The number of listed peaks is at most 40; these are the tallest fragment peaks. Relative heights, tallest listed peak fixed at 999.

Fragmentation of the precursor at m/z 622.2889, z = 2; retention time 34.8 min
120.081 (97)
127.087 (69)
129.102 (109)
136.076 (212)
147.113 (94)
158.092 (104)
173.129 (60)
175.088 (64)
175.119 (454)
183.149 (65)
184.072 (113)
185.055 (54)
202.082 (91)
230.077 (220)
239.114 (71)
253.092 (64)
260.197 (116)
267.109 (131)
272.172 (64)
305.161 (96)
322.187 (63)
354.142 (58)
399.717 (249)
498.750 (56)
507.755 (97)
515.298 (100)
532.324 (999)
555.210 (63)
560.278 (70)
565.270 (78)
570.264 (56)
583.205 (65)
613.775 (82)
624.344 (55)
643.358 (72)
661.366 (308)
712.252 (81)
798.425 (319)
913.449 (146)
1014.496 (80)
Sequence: NDTDHEPLFR
ID confidence: high
Precursor mass error: +0.3 ppm; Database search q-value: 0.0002; Source protein: Xaa-Pro dipeptidase (PTSG_03173, F2U4F7); Location: 13-22
Peaks accounted for: 175.119 is y1, 322.187 is y2, 532.324 is y4, 661.366 is y5, 798.425 is y6, 399.717 is y6++, 913.449 is y7, 1014.496 is y8, 507.755 is y8++, 565.270 is y9++, 230.077 is b2, 583.205 is b5, 712.252 is b6, 158.092 is y1-NH3, 305.161 is y2-NH3, 515.298 is y4-NH3, 643.358 is y5-H2O, 498.750 is y8-H2O++, 202.082 is a2, 613.775 is parent-NH3++, 239.114 is HE-CO internal, 253.092 is DH internal, 267.109 is HE internal, 354.142 is TDH internal, 120.081 is F immonium

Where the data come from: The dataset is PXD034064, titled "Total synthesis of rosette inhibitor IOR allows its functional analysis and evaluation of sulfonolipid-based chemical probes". The peptides result from digestion with trypsin.